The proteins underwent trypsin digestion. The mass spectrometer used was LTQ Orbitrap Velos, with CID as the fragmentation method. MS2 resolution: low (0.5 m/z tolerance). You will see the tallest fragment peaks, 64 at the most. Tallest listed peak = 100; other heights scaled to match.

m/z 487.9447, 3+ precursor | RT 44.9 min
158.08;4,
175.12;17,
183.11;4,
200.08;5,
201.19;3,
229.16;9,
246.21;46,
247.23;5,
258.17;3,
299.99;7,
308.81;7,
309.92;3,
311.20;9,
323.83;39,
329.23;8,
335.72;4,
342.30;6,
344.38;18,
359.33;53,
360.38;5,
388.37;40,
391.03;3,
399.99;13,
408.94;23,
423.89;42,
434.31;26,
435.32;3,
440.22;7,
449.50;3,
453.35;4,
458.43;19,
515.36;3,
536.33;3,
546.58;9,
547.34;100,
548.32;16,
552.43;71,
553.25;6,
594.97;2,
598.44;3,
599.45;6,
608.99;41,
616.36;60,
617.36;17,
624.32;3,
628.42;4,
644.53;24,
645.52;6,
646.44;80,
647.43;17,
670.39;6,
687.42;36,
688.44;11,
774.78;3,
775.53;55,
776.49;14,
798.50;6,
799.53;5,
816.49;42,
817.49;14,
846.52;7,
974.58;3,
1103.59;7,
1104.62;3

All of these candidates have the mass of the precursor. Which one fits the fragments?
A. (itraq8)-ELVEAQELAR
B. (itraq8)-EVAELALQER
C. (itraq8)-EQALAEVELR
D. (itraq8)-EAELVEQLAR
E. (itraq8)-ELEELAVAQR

Option A.

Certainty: 99%
Marked peaks: y1+ +R at 175.12, y2+ +A at 246.21, y3+ +L at 359.33, y5+ +QE at 616.36, y5++ at 308.81, y6+ +A at 687.42, y6++ at 344.38, y7+ +E at 816.49, y7++ at 408.94, y8++ +V at 458.43, b1+ +(itraq8)-E at 434.31, b2+ +L at 547.34, b3+ +V at 646.44, b3++ at 323.83, b4+ +E at 775.53, b4++ at 388.37, b5+ +A at 846.52, b5++ at 423.89, b6+ +Q at 974.58, b7+ +E at 1103.59, b7++ at 552.43, b8++ +L at 608.99, b9++ +A at 644.53, y2-NH3+ at 229.16, y3-NH3+ at 342.30, y6-NH3+ at 670.39, y7-H2O+ at 798.50, y7-H2O++ at 399.99, b3-H2O+ at 628.42, y3+ isotope at 360.38, b1+ isotope at 435.32, b2+ isotope at 548.32, y5+ isotope at 617.36, b3+ isotope at 647.43, y6+ isotope at 688.44, b4+ isotope at 776.49, y7+ isotope at 817.49, b7+ isotope at 1104.62